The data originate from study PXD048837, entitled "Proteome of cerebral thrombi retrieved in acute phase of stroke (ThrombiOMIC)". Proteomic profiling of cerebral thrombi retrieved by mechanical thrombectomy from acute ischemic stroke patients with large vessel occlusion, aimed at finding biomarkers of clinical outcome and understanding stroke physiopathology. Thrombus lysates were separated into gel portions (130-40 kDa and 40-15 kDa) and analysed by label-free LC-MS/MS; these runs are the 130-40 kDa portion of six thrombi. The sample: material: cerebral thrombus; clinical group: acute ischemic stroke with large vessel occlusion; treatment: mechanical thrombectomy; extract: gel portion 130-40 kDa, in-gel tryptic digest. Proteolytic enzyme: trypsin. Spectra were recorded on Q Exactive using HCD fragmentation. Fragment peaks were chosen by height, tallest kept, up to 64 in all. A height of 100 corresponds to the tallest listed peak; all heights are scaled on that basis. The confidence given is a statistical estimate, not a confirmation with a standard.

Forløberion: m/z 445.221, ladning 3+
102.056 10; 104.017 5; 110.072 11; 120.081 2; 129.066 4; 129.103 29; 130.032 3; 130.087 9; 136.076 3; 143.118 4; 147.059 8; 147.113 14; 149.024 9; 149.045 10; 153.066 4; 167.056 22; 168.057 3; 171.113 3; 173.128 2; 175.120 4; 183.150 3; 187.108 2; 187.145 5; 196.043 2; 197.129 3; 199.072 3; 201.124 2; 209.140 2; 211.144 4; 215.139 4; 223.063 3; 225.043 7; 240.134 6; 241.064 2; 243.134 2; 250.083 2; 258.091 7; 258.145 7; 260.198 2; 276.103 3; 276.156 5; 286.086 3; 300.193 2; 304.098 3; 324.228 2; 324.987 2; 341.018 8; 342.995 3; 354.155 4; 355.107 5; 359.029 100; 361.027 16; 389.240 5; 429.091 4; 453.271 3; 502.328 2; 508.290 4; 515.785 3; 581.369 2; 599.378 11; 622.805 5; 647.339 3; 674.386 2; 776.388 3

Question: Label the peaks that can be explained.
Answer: 147.113 y1, 276.156 y2, 389.240 y3, 502.328 y4, 599.378 y5, 300.193 y5++, 515.785 y8++, 304.098 b2, 129.103 y1-H2O, 130.087 y1-NH3, 258.145 y2-H2O, 581.369 y5-H2O, 286.086 b2-H2O, 102.056 a1, 276.103 a2

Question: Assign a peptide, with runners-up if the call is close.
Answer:
  EC[Propionamide]C[Propionamide]EKPLLEK (0.99)

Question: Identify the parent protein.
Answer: Albumin (ALB, P02768), residues 301 to 310.